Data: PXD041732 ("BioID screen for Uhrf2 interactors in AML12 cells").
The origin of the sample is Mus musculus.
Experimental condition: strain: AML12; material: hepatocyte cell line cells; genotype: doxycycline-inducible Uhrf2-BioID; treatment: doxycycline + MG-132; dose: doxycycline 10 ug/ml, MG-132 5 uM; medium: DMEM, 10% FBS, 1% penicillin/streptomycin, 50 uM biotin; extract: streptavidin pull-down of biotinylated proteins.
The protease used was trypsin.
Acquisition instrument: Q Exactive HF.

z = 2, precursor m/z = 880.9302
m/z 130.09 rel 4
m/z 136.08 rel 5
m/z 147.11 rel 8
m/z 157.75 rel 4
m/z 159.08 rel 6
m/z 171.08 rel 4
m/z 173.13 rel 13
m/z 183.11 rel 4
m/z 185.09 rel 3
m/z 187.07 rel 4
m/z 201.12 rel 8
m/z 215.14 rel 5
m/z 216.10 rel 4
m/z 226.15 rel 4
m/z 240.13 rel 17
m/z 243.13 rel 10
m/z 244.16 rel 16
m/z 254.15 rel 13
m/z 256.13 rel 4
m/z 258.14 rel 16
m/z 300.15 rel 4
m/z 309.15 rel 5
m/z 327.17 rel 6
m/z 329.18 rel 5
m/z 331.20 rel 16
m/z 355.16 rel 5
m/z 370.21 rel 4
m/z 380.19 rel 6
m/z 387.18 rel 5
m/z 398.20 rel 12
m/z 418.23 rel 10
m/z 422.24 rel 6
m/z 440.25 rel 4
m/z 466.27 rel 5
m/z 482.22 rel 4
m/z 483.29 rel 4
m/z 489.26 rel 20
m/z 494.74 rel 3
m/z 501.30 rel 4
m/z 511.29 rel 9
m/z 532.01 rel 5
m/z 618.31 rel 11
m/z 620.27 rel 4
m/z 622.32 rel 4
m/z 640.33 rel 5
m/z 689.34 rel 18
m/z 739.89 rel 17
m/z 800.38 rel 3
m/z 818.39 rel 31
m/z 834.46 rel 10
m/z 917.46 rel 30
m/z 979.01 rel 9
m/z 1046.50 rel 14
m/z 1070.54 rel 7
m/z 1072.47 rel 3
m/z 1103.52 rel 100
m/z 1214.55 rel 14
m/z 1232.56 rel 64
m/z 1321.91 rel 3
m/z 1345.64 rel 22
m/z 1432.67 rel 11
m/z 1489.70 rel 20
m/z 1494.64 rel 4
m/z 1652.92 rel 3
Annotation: y1 +K at 147.11, y2 +P at 244.16, y3 +S at 331.20, y4 +S at 418.23, y5 +A at 489.26, y6 +E at 618.31, y7 +A at 689.34, y8 +E at 818.39, y9 +V at 917.46, y10 +E at 1046.50, y11 +G at 1103.52, y12 +E at 1232.56, y13 +L at 1345.64, y14 +S at 1432.67, y15 +G at 1489.70, b2 +AS at 159.08, b4 +LG at 329.18, y1-NH3 at 130.09, y2-H2O at 226.15, y12-H2O at 1214.55, b3-H2O at 254.15, b5-H2O at 398.20, b6-H2O at 511.29, b7-H2O at 640.33, int(SL-CO) at 173.13, int(SL-H2O) at 183.11, int(SP) at 185.09, int(EG) at 187.07, int(SL) at 201.12, int(LE-CO) at 215.14, int(SLG-H2O) at 240.13, int(LE) at 243.13, int(SLG) at 258.14, int(LEG) at 300.15, int(GSLE) at 387.18
Peptide: ASLGSLEGEVEAEASSPK (99%)
Chemical formula: C73H121N19O31
Calculated mass: 1759.8476 Da
Backbone bonds with an ion: 16 of 17
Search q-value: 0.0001
Protein's organism: Mus musculus